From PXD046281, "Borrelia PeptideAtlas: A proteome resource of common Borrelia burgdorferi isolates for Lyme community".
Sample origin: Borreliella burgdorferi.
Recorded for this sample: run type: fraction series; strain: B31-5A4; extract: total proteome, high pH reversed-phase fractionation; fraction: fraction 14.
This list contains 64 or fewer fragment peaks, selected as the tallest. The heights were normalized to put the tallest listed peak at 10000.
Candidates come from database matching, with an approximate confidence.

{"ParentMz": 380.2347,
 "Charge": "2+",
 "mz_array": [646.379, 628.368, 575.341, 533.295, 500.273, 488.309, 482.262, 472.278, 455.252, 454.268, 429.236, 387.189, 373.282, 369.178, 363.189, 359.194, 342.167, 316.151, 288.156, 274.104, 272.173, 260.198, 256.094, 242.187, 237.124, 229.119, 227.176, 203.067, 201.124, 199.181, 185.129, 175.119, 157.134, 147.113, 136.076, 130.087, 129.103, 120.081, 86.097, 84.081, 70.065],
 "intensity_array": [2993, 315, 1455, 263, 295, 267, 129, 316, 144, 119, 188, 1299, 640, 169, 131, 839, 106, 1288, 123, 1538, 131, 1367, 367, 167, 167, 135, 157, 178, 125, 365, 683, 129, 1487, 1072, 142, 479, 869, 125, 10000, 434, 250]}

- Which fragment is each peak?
  147.113 [y1+]; 260.198 [y2+]; 373.282 [y3+]; 488.309 [y4+]; 575.341 [y5+]; 646.379 [y6+]; 185.129 [b2+]; 387.189 [b4+]; 500.273 [b5+]; 129.103 [y1-H2O+]; 130.087 [y1-NH3+]; 242.187 [y2-H2O+]; 628.368 [y6-H2O+]; 369.178 [b4-H2O+]; 482.262 [b5-H2O+]; 157.134 [a2+]; 359.194 [a4+]; 472.278 [a5+]; 199.181 [internal IL-CO]; 201.124 [internal N[+0.9840]I-CO]; 203.067 [internal SN[+0.9840]]; 227.176 [internal IL]; 229.119 [internal N[+0.9840]I]; 256.094 [internal ASN[+0.9840]-H2O]; 274.104 [internal ASN[+0.9840]]; 316.151 [internal SN[+0.9840]I]; 429.236 [internal SN[+0.9840]IL]; 84.081 [imm K-NH3]; 86.097 [imm L/I]

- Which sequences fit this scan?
    LASN[+0.9840]ILK, 99%